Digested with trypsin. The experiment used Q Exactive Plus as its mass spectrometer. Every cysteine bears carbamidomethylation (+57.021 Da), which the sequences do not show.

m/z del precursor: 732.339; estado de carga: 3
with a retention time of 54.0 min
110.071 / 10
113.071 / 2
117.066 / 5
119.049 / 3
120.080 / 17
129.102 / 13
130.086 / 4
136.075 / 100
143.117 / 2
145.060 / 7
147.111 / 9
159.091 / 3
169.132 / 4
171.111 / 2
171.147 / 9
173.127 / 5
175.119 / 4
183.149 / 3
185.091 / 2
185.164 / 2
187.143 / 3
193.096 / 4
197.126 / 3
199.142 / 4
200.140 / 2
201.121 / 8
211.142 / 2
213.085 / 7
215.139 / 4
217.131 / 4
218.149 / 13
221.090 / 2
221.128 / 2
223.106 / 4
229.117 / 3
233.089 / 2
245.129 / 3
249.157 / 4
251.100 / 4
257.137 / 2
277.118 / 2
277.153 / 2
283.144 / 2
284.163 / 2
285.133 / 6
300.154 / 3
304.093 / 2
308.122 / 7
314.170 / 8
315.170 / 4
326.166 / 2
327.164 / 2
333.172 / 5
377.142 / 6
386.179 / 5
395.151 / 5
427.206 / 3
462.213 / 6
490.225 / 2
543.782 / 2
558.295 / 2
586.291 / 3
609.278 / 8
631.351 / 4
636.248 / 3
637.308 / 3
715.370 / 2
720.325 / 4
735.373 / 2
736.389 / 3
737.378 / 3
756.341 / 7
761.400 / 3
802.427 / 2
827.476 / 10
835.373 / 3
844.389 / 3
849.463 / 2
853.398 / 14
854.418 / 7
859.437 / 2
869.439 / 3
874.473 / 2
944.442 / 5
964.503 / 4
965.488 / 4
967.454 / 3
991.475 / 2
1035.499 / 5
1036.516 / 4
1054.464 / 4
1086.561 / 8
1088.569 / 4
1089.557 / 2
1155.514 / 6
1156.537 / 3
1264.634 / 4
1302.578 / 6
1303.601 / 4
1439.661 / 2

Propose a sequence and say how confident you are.
1) SGYSITFHFTSNPFFEDAK 0.99

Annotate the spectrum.
y1	147.111
y2	218.149
y3	333.172
y4	462.213
y7	853.398
y7++	427.206
y8	967.454
y9	1054.464
y10	1155.514
y11	1302.578
y14++	844.389
y16++	944.442
b2	145.060
b3	308.122
b4	395.151
b6	609.278
b7	756.341
b13	1439.661
b13++	720.325
y1-H2O	129.102
y1-NH3	130.086
y2-NH3	201.121
y3-H2O	315.170
y14-H2O++	835.373
b4-H2O	377.142
b5-H2O	490.225
a2	117.066
internal GY-CO	193.096
internal GY	221.090
internal YS-CO	223.106
internal YS-H2O	233.089
internal YS	251.100
internal FH-CO	257.137
internal FH	285.133
internal TFH	386.179
immonium H	110.071
immonium F	120.080
immonium Y	136.075

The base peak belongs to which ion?
The annotation at m/z 136.075 is immonium Y, which stands for the immonium ion of tyrosine.

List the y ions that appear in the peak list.
y1, y2, y3, y4, y7, y8, y9, y10, y11, y14 and y16.